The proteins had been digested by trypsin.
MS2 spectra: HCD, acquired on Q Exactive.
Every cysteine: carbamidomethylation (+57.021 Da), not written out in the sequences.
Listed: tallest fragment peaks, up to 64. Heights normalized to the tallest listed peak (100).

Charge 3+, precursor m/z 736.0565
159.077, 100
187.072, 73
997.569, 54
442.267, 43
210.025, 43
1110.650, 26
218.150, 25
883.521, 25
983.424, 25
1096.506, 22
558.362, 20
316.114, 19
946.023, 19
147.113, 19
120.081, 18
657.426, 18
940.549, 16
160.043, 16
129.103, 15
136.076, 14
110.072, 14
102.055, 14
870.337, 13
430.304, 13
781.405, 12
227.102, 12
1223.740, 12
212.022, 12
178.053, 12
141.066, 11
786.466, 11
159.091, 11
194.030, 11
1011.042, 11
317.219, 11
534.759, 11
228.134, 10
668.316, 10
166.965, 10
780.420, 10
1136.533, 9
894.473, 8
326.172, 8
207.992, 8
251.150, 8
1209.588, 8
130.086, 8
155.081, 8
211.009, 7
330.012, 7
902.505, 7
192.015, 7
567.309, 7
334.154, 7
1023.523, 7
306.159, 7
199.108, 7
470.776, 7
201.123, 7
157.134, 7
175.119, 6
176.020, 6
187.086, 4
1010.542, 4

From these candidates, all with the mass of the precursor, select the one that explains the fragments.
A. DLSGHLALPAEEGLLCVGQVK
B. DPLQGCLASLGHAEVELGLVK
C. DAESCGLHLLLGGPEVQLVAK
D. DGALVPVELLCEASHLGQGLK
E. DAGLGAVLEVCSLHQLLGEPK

It's C: DAESCGLHLLLGGPEVQLVAK. b and y ions with a match: 2 for A, 2 for B, 23 for C, 3 for D and 3 for E.

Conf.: 0.99
Fragment matches: a2 = 159.077, b2 = 187.072, y10 = 997.569, y8²⁺ = 442.267, y11 = 1110.650, y2 = 218.150, y8 = 883.521, b9 = 983.424, b10 = 1096.506, y5 = 558.362, b3 = 316.114, y18²⁺ = 946.023, y1 = 147.113, y6 = 657.426, y9 = 940.549, y1-H2O = 129.103, immonium H = 110.072, immonium E = 102.055, b8 = 870.337, y4 = 430.304, int PE = 227.102, y12 = 1223.740, y7 = 786.466, y3 = 317.219, int VQ = 228.134, int PEV = 326.172, int LH = 251.150, b11 = 1209.588, y1-NH3 = 130.086, int GP = 155.081, y17²⁺ = 902.505, int PEVQL = 567.309, int PE-CO = 199.108, y9²⁺ = 470.776, y2-NH3 = 201.123, y19²⁺ = 1010.542